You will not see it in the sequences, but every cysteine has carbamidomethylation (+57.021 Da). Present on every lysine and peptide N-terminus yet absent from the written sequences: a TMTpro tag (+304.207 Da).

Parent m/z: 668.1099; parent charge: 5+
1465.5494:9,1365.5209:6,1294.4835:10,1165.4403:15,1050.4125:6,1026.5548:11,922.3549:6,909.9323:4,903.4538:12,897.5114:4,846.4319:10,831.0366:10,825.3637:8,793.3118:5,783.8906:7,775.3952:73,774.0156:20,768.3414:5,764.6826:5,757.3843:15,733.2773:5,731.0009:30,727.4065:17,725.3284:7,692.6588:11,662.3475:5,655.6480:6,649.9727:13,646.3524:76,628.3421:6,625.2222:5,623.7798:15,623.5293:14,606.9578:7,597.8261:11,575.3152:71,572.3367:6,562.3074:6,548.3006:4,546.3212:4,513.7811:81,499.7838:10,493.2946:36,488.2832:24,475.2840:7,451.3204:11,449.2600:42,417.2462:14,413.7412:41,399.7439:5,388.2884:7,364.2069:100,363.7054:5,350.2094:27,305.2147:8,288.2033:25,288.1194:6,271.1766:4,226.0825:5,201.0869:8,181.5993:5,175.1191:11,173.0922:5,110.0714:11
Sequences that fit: {"STPHVAEPAENEHDEQDENGAEASAELR": 0.99}
Modified residues: only the fixed ones | Matched intensity: 80% | Backbone bonds with an ion: 23 of 27 | From protein: Moesin (Msn, P26041) | Residues: 468-495 | Protein's organism: Mus musculus | Observed mass: 3335.513 Da | Order taken from the database: S1-T2, P3-H4, N11-E12, H13-D14
Interpreted peaks: 110.0714 = immonium H; 173.0922 = AE-CO internal; 175.1191 = y1+; 201.0869 = AE internal; 271.1766 = y2-NH3+; 288.1194 = EAS internal; 288.2033 = y2+; 305.2147 = whole tag; 364.2069 = b4++; 413.7412 = b5++; 417.2462 = y3+; 449.2600 = b6++; 475.2840 = b2-H2O+; 488.2832 = y4+; 493.2946 = b2+; 513.7811 = b7++; 562.3074 = b8++; 572.3367 = b3-H2O+; 575.3152 = y5+; 597.8261 = b9++; 606.9578 = b14+++; 628.3421 = y6-H2O+; 646.3524 = y6+; 649.9727 = b15+++; 662.3475 = b10++; 692.6588 = b16+++; 727.4065 = b4+; 731.0009 = b17+++; 757.3843 = y7-H2O+; 774.0156 = b18+++; 775.3952 = y7+; 783.8906 = b12++; 831.0366 = b20+++; 846.4319 = y8+; 897.5114 = b6+; 903.4538 = y9+; 909.9323 = b14++; 1026.5548 = b7+

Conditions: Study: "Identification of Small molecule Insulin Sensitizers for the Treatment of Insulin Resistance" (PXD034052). The sample was prepared from Mus musculus. Sample conditions: multiplex: pooled TMTpro-16plex channels of mixed experimental conditions. Protease for the digest: trypsin. Mass spectrometer Orbitrap Eclipse, fragmentation HCD.